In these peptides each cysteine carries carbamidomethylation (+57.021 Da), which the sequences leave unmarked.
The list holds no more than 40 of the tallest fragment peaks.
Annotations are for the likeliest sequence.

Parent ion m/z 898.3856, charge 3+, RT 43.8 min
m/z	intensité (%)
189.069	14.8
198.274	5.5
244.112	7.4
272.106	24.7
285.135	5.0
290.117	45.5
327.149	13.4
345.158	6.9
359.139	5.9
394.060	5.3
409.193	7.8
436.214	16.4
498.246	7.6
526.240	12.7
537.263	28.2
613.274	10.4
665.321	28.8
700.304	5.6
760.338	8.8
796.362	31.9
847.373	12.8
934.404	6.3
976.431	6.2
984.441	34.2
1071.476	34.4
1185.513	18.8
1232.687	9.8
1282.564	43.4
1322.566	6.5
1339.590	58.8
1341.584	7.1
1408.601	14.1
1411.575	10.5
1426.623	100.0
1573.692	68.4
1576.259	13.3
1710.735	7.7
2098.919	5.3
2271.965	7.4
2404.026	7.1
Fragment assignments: 436.214 -> y4 | 537.263 -> y5 | 665.321 -> y6 | 796.362 -> y7 | 984.441 -> y9 | 1071.476 -> y10 | 1185.513 -> y11 | 1282.564 -> y12 | 1339.590 -> y13 | 1426.623 -> y14 | 1573.692 -> y15 | 1710.735 -> y16 | 976.431 -> y19 2+ | 2098.919 -> y20 | 2404.026 -> y23 | 189.069 -> b2 | 290.117 -> b3 | 1411.575 -> b14 | 1322.566 -> y13-NH3 | 1408.601 -> y14-H2O | 847.373 -> y16-NH3 2+ | 272.106 -> b3-H2O | 285.135 -> int(HF) | 613.274 -> int(PSHFSG)
Proposed peptide: MGTMSSFGPSHFSGPNSSTMQTSSSR
Confidence: firm
Calculated monoisotopic mass: 2692.1316 Da; Precursor mass error: +1.3 ppm; Explained intensity: 83%; Backbone bonds with an ion: 16 of 25; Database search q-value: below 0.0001; Protein match: Putative heat shock protein (G4V8X9); Location: 139-164; Species: Schistosoma mansoni

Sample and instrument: This sample is of Schistosoma mansoni origin. Sample conditions: material: esophageal fragment; time: adult, 45 days after mouse infection. Protease for the digest: trypsin.